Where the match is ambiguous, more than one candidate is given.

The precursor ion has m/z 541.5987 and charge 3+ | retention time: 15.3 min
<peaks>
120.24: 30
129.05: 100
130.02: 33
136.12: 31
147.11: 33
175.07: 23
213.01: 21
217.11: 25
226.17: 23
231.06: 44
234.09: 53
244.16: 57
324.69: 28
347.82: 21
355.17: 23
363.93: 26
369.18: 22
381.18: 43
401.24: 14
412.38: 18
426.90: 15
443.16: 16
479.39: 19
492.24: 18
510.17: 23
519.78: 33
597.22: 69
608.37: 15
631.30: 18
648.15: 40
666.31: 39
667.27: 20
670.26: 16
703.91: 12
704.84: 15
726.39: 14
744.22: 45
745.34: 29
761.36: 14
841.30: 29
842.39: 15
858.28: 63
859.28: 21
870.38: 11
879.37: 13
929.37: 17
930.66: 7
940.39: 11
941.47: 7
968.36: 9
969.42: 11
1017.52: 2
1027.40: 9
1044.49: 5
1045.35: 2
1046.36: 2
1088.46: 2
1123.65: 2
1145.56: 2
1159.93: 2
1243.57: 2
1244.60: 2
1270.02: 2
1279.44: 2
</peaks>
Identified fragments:
129.05: y1-H2O
147.11: y1
217.11: y2-NH3
234.09: y2
381.18: y3
479.39: y8 2+
510.17: y4
597.22: y5
666.31: b6
667.27: b6 13C
670.26: y12-H2O 2+
726.39: y6-H2O
744.22: y6
841.30: y7-NH3
842.39: y7-NH3 13C
858.28: y7
859.28: y7 13C
879.37: b8
940.39: y8-NH3
941.47: y8-NH3 13C
1027.40: y9-NH3
1044.49: y9
1045.35: y9 13C
1145.56: y10
Match: KHPDTSVNFSEFSK
How sure: high
Other possibilities: none found
Chemical formula: C72H107N19O24; Calculated monoisotopic mass: 1621.7736 Da; Precursor mass error: +0.4 ppm; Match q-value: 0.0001; Precursor neutral mass: 1621.774 Da

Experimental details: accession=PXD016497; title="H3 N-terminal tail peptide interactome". Source species: Xenopus laevis. Sample conditions: material: egg extract; extract: biotinylated H3.3 N-terminal tail peptide pull-down, streptavidin beads. Digested with trypsin. Tandem mass spectra were obtained on Orbitrap Fusion by means of HCD fragmentation. Fragment masses are of low resolution, good to about 0.5 m/z.